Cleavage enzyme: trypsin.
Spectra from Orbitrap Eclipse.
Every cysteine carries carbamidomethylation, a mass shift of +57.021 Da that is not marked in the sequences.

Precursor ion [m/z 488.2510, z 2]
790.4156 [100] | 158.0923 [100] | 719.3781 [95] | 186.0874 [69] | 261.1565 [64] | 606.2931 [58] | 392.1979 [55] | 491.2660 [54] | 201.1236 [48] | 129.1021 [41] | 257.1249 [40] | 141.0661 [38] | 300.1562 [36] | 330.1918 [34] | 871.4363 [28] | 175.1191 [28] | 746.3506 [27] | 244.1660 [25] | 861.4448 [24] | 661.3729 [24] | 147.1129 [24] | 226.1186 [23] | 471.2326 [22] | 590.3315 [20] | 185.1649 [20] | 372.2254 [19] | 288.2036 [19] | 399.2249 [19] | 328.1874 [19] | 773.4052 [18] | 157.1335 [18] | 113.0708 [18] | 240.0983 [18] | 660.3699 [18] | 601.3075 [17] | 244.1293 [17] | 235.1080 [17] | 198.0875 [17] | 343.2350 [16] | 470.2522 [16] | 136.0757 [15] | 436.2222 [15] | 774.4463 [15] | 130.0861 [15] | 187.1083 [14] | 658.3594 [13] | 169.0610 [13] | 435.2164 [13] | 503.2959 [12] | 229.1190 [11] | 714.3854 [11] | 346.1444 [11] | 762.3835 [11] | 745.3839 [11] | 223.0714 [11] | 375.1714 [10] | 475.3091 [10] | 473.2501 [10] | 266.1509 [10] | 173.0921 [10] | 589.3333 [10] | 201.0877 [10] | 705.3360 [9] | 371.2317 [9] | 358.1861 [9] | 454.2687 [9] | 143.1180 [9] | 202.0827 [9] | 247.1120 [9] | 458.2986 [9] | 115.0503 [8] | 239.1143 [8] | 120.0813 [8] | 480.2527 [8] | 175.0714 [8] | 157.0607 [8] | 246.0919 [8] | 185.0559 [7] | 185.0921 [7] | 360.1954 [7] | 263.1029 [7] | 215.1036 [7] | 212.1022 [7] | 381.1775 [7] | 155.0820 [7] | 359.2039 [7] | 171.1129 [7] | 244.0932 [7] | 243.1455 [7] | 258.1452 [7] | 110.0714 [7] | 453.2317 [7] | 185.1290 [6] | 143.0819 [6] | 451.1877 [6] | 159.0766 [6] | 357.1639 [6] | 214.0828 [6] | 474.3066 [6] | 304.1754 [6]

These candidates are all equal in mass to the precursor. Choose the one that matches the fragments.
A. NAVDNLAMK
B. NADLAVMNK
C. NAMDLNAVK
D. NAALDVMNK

Option D. Totals of matched b and y ions: 4 for A, 7 for B, 5 for C and 11 for D.

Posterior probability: 0.99
Assignments:
147.1129: y1
261.1565: y2
392.1979: y3
491.2660: y4
606.2931: y5
719.3781: y6
360.1954: y6++
790.4156: y7
861.4448: y8
186.0874: b2
257.1249: b3
129.1021: y1-H2O
130.0861: y1-NH3
243.1455: y2-H2O
244.1293: y2-NH3
375.1714: y3-NH3
169.0610: b2-NH3
239.1143: b3-H2O
240.0983: b3-NH3
158.0923: a2
143.0819: internal-AA
157.1335: internal-AL-CO
185.1290: internal-AL
187.1083: internal-DV-CO
201.1236: internal-LD-CO
215.1036: internal-DV
229.1190: internal-LD
246.0919: internal-MN
300.1562: internal-ALD
328.1874: internal-LDV
346.1444: internal-DVM
399.2249: internal-ALDV